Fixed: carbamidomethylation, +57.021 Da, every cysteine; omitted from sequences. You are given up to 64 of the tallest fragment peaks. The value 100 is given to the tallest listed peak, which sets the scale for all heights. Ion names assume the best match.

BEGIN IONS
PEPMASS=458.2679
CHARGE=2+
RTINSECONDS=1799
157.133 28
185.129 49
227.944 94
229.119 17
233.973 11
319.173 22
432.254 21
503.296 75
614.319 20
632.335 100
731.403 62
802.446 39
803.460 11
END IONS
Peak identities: 157.133 -> a(2); 185.129 -> b(2); 229.119 -> int(VE); 319.173 -> y(3); 432.254 -> y(4); 503.296 -> y(5); 614.319 -> y(6)-H2O; 632.335 -> y(6); 731.403 -> y(7); 802.446 -> y(8)
Possible sequences: {"LAVEAIGSR": 0.99}
Formula: C39H70N12O13 | Matched intensity: 79% | Backbone bonds with an ion: 6 of 8 | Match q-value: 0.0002 | Observed mass: 914.521 Da | Order not fixed by the main ion series: G7-R9

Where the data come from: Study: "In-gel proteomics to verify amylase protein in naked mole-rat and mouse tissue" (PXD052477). The study covers Mus musculus and Heterocephalus glaber. Experimental condition: extract: in-gel tryptic digest. Cleavage enzyme: trypsin. Instrument: Orbitrap Exploris 480, HCD.